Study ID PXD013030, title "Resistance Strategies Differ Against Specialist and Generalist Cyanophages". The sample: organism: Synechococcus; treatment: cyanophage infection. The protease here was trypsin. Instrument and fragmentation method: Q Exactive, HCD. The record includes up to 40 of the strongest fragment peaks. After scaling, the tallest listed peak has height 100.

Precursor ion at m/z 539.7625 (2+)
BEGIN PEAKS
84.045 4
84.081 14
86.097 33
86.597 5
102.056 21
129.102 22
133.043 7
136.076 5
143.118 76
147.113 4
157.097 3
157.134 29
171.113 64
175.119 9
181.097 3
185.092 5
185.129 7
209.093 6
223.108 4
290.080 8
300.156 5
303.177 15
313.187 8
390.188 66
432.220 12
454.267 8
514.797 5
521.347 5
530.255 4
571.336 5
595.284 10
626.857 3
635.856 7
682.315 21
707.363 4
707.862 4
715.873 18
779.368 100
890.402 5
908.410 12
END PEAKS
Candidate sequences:
1. GLEPSYEQR (prob. 99%)
Formula: C46H71N13O17
Precursor mass error: +1.3 ppm
Share of listed intensity explained: 72%
Cleavages seen: 7 of 8
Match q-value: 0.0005
Peak annotations: y1 (175.119) | y2 (303.177) | y3 (432.220) | y4 (595.284) | y5 (682.315) | y6 (779.368) | y6 2+ (390.188) | y7 (908.410) | b2 (171.113) | b3 (300.156) | y7-H2O (890.402) | a2 (143.118) | int(PS-CO) (157.097) | int(PS) (185.092) | imm(E-H2O) (84.045) | imm(L/I) (86.097) | imm(E) (102.056) | imm(Y) (136.076)